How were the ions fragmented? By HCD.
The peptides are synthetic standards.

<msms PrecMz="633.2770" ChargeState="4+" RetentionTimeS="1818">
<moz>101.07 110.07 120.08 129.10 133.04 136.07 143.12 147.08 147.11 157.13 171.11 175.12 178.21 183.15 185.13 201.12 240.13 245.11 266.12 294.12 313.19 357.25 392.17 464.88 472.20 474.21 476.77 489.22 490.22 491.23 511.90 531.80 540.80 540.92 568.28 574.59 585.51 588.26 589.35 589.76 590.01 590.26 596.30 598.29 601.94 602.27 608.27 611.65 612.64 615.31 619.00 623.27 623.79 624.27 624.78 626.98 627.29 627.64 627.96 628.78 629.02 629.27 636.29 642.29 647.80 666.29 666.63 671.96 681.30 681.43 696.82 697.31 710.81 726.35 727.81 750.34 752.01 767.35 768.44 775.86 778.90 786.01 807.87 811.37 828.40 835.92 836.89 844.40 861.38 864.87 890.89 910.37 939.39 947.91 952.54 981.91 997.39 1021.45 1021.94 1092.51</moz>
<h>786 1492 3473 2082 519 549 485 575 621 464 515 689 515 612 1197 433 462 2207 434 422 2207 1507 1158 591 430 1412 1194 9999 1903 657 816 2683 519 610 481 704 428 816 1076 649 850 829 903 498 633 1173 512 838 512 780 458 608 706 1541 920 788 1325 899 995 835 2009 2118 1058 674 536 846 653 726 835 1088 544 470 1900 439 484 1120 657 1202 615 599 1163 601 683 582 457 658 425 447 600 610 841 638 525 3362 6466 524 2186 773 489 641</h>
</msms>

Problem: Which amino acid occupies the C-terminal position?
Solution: That is arginine (R).

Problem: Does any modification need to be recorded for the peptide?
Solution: Yep: carbamidomethylation on C9, carbamidomethylation on C15 and carbamidomethylation on C20.

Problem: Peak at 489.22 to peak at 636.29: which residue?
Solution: They sit 147.07 apart, and that matches phenylalanine (F) (residue mass 147.07).

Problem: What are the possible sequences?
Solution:
1. SSHQKPSGC[Carbamidomethyl]WQHISC[Carbamidomethyl]NFPGC[Carbamidomethyl]R - 0.99

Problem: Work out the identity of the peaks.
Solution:
| m/z | ion |
|---|---|
| 175.12 | y1 |
| 392.17 | y3 |
| 489.22 | y4 |
| 245.11 | y4^2 |
| 636.29 | y5 |
| 750.34 | y6 |
| 910.37 | y7 |
| 997.39 | y8 |
| 624.27 | y10^2 |
| 981.91 | y16^2 |
| 589.76 | y19^4 |
| 568.28 | b5 |
| 642.29 | b11^2 |
| 710.81 | b12^2 |
| 474.21 | b12^3 |
| 767.35 | b13^2 |
| 511.90 | b13^3 |
| 540.92 | b14^3 |
| 890.89 | b15^2 |
| 947.91 | b16^2 |
| 1021.45 | b17^2 |
| 681.30 | b17^3 |
| 472.20 | y4-NH3 |
| 294.12 | b3-H2O |
| 939.39 | b16-NH3^2 |
| 147.08 | a2 |
| 628.78 | precursor-H2O^4 |
| 629.02 | precursor-NH3^4 |
| 201.12 | int IS |
| 266.12 | int HQ |
| 313.19 | int KPS |
| 101.07 | Imm-Q |
| 110.07 | Imm-H |
| 120.08 | Imm-F |
| 133.04 | Imm-C(cam) |
| 590.01 | y19^4 iso1 |
| 590.26 | y19^4 iso2 |
| 629.27 | precursor-NH3^4 iso1 |